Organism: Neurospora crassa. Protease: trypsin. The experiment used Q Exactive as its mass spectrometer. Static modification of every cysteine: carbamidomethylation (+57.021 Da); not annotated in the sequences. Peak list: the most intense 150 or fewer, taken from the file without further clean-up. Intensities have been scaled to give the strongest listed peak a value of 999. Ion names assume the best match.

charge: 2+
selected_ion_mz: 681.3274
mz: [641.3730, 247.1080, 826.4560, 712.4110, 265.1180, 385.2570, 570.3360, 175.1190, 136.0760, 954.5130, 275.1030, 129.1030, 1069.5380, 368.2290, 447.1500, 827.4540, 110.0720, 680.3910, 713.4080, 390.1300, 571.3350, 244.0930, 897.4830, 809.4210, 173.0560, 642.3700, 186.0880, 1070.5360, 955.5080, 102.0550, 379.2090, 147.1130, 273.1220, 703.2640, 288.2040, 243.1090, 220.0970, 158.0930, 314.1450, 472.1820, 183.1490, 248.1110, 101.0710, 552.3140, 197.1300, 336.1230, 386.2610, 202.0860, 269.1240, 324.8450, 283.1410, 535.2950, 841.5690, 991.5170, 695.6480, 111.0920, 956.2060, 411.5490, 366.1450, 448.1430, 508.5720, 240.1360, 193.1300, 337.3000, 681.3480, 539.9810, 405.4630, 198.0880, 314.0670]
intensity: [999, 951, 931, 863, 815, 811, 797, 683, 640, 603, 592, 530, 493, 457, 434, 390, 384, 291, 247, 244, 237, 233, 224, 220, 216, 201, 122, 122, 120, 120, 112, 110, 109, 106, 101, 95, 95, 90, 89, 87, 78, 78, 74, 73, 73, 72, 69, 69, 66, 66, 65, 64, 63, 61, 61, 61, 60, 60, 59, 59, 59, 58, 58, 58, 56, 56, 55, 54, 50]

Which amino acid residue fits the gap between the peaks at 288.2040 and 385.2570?
That is a gap of 97.0530, so it matches proline (P) (residue mass 97.0528).

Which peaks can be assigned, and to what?
Q immonium = 101.07, a1 = 102.06, Y immonium = 136.08, y1-NH3 = 158.09, int. DG = 173.06, y1 = 175.12, int. AN = 186.09, int. GAN = 243.11, int. DGA = 244.09, a2 = 265.12, b2-H2O = 275.10, int. GQP = 283.14, y2 = 288.20, int. GANA = 314.15, y3-NH3 = 368.23, y3 = 385.26, y3 M+1 = 386.26, b3-H2O = 390.13, b4-H2O = 447.15, y5 = 570.34, y5 M+1 = 571.34, y6 = 641.37, b7-H2O = 703.26, y7 = 712.41, y7 M+1 = 713.41, y8-NH3 = 809.42, y8 = 826.46, y8 M+1 = 827.45, y9 = 897.48, y10 = 954.51, y10 M+1 = 955.51, y11 = 1069.54, y11 M+1 = 1070.54

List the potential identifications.
- EYDGANAAGQPIR	near certain

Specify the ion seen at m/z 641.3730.
The peak at m/z 641.3730 comes from y6, that is, the last 6 residues (AGQPIR), charge 1+.